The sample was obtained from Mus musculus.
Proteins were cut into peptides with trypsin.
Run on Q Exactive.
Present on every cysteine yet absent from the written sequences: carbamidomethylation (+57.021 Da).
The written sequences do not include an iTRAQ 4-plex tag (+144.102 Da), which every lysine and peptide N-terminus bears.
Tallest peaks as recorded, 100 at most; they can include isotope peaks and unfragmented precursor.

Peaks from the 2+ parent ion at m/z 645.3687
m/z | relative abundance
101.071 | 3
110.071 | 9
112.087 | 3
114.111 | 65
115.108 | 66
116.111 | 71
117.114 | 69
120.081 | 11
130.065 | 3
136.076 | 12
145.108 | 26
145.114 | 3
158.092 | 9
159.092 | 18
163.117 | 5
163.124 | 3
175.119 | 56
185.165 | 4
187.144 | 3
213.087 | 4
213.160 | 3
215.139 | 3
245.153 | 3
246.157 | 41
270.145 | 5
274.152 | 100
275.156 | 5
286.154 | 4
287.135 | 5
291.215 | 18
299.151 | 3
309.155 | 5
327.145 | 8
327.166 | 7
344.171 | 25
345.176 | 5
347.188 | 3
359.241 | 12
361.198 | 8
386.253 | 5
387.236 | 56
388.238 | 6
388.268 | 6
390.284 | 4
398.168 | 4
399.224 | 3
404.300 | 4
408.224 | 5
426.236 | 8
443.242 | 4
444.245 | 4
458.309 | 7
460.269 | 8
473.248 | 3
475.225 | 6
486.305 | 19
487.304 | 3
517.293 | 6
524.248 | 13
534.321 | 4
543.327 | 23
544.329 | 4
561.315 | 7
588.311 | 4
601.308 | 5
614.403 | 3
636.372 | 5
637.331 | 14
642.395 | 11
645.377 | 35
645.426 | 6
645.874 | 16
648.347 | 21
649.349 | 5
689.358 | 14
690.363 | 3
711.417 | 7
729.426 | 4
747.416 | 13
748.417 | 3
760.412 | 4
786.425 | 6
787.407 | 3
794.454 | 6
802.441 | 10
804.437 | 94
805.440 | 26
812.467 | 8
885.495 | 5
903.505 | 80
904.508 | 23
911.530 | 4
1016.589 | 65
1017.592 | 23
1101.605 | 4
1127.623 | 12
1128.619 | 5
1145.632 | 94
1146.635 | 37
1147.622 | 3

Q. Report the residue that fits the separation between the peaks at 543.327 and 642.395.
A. Observed difference: 99.068. Matching residue: valine (V). Residue mass: 99.068.

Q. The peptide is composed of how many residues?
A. Number of residues: 10.

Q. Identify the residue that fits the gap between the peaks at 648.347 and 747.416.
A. A gap of 99.069 fits valine (V), residue mass 99.068.

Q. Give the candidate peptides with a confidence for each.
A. EIVGVSTVWR (very strong)

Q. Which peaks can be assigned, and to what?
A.
immonium R-NH3	112.09
tag reporter	114.11
tag reporter	115.11
tag reporter	116.11
tag reporter	117.11
whole tag	145.11
y(1)-NH3	158.09
immonium W	159.09
y(1)	175.12
IV-CO internal	185.17
IV internal	213.16
a(1)	246.16
b(1)	274.15
b(1)+i	275.16
VW internal	286.15
y(2)-NH3	344.17
GVST internal	345.18
a(2)	359.24
y(2)	361.20
b(2)	387.24
b(2)+i	388.24
y(3)-NH3	443.24
a(3)	458.31
y(3)	460.27
b(3)	486.31
b(3)+i	487.30
b(4)	543.33
b(4)+i	544.33
y(4)	561.32
a(5)	614.40
precursor-H2O²⁺	636.37
b(5)	642.40
y(5)	648.35
y(5)+i	649.35
b(6)-H2O	711.42
b(6)	729.43
y(6)	747.42
y(6)+i	748.42
y(7)-H2O	786.43
y(7)-NH3	787.41
y(7)	804.44
y(7)+i	805.44
b(7)-H2O	812.47
y(8)-H2O	885.50
y(8)	903.51
y(8)+i	904.51
b(8)-H2O	911.53
y(9)	1016.59
y(9)+i	1017.59

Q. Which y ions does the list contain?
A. y1, y2, y3, y4, y5, y6, y7, y8 and y9.

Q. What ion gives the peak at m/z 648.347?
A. The ion at m/z 648.347 is y(5), corresponding to the last 5 residues (STVWR), charge 1+.

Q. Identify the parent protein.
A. Acyl-coenzyme A thioesterase 9, mitochondrial (Acot9, Q9R0X4), residues 45 to 54.

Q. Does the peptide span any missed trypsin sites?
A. None.